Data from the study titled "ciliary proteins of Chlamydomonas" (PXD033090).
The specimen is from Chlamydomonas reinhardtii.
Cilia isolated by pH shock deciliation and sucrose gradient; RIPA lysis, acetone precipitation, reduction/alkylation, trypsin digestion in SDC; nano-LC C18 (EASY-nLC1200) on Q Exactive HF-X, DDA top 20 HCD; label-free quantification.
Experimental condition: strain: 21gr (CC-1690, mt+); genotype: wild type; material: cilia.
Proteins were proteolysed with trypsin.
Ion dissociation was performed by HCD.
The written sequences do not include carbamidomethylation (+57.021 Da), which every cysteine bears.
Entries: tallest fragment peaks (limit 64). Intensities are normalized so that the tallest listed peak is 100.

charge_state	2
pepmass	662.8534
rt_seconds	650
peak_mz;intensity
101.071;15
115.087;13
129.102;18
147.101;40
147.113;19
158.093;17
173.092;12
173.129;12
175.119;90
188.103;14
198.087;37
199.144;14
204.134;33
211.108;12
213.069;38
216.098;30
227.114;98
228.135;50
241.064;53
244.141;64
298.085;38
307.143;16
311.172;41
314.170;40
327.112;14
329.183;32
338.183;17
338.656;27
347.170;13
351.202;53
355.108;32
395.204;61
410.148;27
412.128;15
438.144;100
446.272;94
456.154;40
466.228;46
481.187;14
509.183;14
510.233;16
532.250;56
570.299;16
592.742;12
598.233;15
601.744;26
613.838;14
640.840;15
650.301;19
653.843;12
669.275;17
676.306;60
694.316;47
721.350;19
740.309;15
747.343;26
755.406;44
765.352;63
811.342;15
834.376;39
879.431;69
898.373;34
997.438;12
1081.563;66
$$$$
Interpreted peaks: 158.09 y(1)-NH3; 175.12 y(1); 227.11 b(2)-NH3; 244.14 b(2); 446.27 y(4); 570.30 b(6); 653.84 parent-H2O(2+); 755.41 y(7); 879.43 b(9); 1081.56 y(11)
Sequence: SRPGTAPPDVTAR (0.70); or other (0.30)